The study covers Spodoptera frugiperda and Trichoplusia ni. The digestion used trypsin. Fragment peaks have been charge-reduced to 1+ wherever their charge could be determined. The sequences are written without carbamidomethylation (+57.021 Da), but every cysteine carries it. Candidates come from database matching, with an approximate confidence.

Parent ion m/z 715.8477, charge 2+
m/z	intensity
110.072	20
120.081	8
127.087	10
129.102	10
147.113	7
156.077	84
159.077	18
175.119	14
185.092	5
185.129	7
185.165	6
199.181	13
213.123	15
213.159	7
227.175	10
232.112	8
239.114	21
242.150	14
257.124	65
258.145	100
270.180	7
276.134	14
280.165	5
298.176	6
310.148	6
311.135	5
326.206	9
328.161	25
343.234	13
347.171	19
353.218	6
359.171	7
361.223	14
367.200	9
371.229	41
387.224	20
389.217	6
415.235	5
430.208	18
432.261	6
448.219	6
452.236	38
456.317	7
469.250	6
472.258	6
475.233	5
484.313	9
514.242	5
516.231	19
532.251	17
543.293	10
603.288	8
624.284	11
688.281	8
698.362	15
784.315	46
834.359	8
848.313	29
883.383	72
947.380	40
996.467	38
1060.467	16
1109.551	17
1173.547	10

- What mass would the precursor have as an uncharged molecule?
  The calculation (m/z − 1.00728) × 2 returns 1429.681 Da.

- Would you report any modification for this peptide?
  Yes, it bears oxidation on M12.

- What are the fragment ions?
  110.072 (imm(H)), 159.077 (b2), 175.119 (y1), 258.145 (b3), 270.180 (internal-GVL), 343.234 (a4), 353.218 (b4-H2O), 371.229 (b4), 430.208 (internal-IVCG), 452.236 (y4-CH4SO), 456.317 (a5), 484.313 (b5), 516.231 (y4), 624.284 (y6-CH4SO), 688.281 (y6), 784.315 (y7-CH4SO), 848.313 (y7), 883.383 (y8-CH4SO), 947.380 (y8), 996.467 (y9-CH4SO), 1060.467 (y9), 1109.551 (y10-CH4SO), 1173.547 (y10)

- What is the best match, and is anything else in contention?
  TGVLIVCGDHGM(+15.99)R (firm, 99%)

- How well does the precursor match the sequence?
  The error is +0.2 ppm relative to the theoretical m/z of 715.8476.